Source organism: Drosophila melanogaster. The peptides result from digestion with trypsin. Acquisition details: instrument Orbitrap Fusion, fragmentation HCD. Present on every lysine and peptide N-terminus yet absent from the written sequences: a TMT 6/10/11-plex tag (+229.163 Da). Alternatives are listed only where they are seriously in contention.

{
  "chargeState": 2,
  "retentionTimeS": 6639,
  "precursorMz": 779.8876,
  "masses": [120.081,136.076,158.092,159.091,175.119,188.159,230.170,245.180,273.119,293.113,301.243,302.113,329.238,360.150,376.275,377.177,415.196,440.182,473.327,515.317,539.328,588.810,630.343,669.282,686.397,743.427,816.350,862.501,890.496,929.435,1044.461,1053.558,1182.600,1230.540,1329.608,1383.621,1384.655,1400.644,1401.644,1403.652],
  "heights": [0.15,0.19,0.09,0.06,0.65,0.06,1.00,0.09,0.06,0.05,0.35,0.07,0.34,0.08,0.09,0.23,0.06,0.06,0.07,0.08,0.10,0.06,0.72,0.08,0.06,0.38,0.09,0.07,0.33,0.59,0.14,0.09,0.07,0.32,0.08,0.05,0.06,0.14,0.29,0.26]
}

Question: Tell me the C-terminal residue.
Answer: Residue: arginine (R).

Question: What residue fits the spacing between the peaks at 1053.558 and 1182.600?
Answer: Gap: 129.042 | Match: glutamate (E) | Residue mass: 129.043

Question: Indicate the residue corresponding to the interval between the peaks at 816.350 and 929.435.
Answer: A gap of 113.085 fits leucine or isoleucine (L/I), residue mass 113.084.

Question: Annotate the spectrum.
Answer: 120.081 imm F | 136.076 imm Y | 158.092 y1-NH3 | 159.091 imm W | 175.119 y1 | 230.170 tag ion | 273.119 y2-NH3 | 293.113 internal-YE | 301.243 a1 | 302.113 internal-WD | 329.238 b1 | 360.150 y3-NH3 | 377.177 y3 | 415.196 internal-WDL | 440.182 internal-FYE | 515.317 b2 | 630.343 b3 | 669.282 y5 | 743.427 b4 | 816.350 y6 | 862.501 a5 | 890.496 b5 | 929.435 y7 | 1044.461 y8 | 1053.558 b6 | 1182.600 b7 | 1230.540 y9 | 1384.655 b9

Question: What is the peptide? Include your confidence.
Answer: VWDLFYESDR - confident

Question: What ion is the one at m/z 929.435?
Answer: The peak at m/z 929.435 is y7: the last 7 residues (LFYESDR), charge 1+.

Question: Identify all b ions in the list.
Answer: b1, b2, b3, b4, b5, b6, b7 and b9.